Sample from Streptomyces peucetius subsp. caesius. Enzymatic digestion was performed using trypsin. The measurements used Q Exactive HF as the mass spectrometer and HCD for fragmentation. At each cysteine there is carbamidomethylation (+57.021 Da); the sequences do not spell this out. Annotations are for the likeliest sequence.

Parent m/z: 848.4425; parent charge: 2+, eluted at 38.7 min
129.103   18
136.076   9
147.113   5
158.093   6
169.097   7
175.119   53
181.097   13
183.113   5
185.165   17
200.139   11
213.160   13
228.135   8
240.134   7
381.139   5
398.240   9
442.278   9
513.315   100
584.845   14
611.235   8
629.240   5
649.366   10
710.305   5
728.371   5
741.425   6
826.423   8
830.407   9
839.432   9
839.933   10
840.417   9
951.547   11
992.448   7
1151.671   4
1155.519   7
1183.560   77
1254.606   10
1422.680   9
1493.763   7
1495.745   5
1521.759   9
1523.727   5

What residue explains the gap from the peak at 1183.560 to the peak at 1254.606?
The distance between the peaks is 71.046, which fits the residue mass of alanine (A), 71.037.

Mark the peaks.
175.119: y1 +R
442.278: y4 +PAV
513.315: y5 +A
741.425: y7 +ID
584.845: y11²⁺
649.366: y12²⁺ +E
629.240: b6
1183.560: b11
1254.606: b12 +A
1422.680: b14 +PA
1521.759: b15 +V
158.093: y1-NH3
951.547: y9-NH3
381.139: b4-H2O
611.235: b6-H2O
710.305: b7-H2O
1493.763: a15
839.432: parent-H2O²⁺
169.097: AP internal
240.134: APA internal
839.933: parent-H2O²⁺ M+1

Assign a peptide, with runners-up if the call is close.
1. [Gln->pyro-Glu]-QGTEETVARIDAPAVR	99%

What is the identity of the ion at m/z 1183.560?
m/z 1183.560 is assigned as b11, that is, the first 11 residues (QGTEETVARID), charge 1+.

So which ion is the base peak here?
You are looking at y5 at m/z 513.315, which corresponds to the last 5 residues (APAVR), charge 1+.